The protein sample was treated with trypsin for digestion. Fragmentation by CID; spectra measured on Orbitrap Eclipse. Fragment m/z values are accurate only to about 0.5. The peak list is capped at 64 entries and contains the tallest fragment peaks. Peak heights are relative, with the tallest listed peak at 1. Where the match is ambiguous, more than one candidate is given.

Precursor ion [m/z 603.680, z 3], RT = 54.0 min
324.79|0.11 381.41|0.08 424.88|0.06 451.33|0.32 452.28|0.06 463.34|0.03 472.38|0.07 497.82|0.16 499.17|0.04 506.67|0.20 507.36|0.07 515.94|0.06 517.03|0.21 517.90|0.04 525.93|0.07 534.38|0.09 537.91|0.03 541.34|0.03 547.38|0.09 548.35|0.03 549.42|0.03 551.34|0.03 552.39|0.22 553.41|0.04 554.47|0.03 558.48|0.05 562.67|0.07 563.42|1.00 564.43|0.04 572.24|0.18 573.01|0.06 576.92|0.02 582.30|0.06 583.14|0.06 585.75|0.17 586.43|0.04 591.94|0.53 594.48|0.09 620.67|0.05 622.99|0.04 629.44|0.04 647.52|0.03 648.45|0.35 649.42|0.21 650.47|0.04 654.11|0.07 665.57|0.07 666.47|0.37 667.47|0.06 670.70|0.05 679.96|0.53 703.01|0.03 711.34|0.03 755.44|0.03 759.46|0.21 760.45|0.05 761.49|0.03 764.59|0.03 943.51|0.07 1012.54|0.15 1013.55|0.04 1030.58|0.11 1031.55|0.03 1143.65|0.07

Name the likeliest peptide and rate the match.
[TMTpro]-EIPDPSSINTK[TMTpro] (99%)

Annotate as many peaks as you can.
451.33	y1+
452.28	y1+ M+1
472.38	b6++
515.94	b7++
517.03	y7-H2O++
525.93	y7++
534.38	y2-H2O+
547.38	b2+
548.35	b2+ M+1
552.39	y2+
553.41	y2+ M+1
563.42	b8-H2O++
572.24	b8++
629.44	b9++
648.45	y3-H2O+
666.47	y3+
667.47	y3+ M+1
679.96	b10++
759.46	b4+
760.45	b4+ M+1
943.51	b6+
1012.54	b7-H2O+
1013.55	b7-H2O+ M+1
1030.58	b7+
1031.55	b7+ M+1
1143.65	b8+

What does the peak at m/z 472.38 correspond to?
The peak at m/z 472.38 belongs to b6++, i.e. the first 6 residues (EIPDPS), charge 2+.

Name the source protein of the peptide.
Plasma membrane calcium-transporting ATPase 2 (ATP2B2, Q01814), residues 523 to 533.

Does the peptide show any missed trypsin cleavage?
Missed cleavages: none.

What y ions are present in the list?
y1, y2, y3 and y7.